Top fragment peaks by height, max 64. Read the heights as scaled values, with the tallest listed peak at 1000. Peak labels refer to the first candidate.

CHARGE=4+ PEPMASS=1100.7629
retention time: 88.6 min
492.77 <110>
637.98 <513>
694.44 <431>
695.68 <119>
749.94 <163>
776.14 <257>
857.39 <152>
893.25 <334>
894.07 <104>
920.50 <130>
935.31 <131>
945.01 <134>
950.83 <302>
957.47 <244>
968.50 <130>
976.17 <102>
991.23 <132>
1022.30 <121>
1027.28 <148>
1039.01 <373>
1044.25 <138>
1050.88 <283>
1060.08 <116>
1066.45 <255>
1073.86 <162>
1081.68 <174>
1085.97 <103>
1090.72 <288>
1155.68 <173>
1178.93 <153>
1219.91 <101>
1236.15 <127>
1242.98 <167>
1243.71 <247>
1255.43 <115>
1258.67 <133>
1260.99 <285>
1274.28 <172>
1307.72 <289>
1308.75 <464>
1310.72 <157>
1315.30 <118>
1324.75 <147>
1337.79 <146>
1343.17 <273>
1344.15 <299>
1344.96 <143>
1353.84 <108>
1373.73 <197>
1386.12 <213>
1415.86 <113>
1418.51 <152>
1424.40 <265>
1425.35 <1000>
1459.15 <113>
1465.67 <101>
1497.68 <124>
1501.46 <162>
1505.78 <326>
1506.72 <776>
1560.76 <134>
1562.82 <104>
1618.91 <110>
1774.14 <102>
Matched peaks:
m/z 1497.68: y14
m/z 1308.75: y23^2
m/z 1344.15: y24^2
m/z 1425.35: y25^2
m/z 950.83: y25^3
m/z 935.31: b7
m/z 637.98: b10^2
m/z 694.44: b11^2
m/z 776.14: b12^2
m/z 857.39: b13^2
m/z 893.25: b14^2
m/z 957.47: b15^2
m/z 1337.79: b21^2
Match: RHPYFYAPELLYYAEQYNEILTQCCAEADKESCLTPK
Match confidence: 0.90
Could also be: none found
Modifications: none
Molecular formula: C198H291N47O61S3
Calculated mass: 4399.0276 Da
Mass error: -1.2 ppm
Share of listed intensity explained: 33%
Backbone bonds with an ion: 9 of 36
Observed mass: 4399.022 Da
Order not shown by the fragments: R1-A7, P8-L10, Q16-L21, T22-Q23, C24-K37

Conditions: The enzyme used for digestion was trypsin. The data were collected using CID fragmentation. Fragment m/z values are accurate only to about 0.5.